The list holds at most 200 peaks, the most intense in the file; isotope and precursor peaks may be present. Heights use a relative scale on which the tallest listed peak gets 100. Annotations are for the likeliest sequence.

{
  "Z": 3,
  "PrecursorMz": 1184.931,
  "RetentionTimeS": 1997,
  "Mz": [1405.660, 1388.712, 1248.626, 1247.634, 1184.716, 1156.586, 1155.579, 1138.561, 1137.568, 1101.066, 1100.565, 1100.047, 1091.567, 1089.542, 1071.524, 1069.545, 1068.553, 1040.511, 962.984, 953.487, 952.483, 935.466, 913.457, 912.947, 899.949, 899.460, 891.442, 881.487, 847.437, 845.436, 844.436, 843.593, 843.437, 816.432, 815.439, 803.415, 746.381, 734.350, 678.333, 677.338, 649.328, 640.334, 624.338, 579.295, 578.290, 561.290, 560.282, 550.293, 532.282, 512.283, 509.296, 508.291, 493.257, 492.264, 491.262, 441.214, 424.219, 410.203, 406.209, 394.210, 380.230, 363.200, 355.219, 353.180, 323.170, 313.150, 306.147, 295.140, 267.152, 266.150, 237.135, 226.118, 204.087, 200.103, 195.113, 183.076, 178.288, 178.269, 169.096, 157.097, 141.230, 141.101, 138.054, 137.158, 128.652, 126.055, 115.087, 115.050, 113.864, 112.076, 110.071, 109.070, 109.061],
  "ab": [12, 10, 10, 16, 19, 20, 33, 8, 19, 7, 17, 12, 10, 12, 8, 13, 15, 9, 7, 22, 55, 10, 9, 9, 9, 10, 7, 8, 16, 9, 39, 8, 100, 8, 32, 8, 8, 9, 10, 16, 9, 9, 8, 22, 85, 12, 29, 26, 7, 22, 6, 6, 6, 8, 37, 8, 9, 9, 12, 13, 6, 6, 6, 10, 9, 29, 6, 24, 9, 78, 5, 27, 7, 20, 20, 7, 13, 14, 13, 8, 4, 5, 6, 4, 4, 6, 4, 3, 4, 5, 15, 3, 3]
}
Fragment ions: 512.283 y5 | 640.334 y6 | 952.483 y9 | 1089.542 y10 | 1405.660 y13 | 1100.047 y22 2+ | 1388.712 y28 2+ | 200.103 b2 | 394.210 b4 | 935.466 y9-NH3 | 1071.524 y10-H2O | 1091.567 y22-NH3 2+ | 1247.634 y25-NH3 2+ | 183.076 b2-NH3 | 110.071 immonium H | 953.487 y9 iso1
Proposed sequence: AQPPAPQSPPAPQSPPAGTLSGLSQTHPSQQHVGLS [very likely]
Mods: none; Formula: C154H242N46O51; Bond coverage: 9 of 35; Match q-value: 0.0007; Protein: Latent-transforming growth factor beta-binding protein 2 (LTBP2, Q14767); Organism: Homo sapiens; Cleavage: one end was not made by the enzyme

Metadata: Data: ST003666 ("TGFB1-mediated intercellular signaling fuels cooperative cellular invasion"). Organism(s): Homo sapiens. The sample: material: conditioned medium; strain: follower subpopulation. The proteins had been digested by trypsin. The fragmentation method was HCD, and the measurements were made on Thermo Orbitrap Fusion Lumos Tribrid.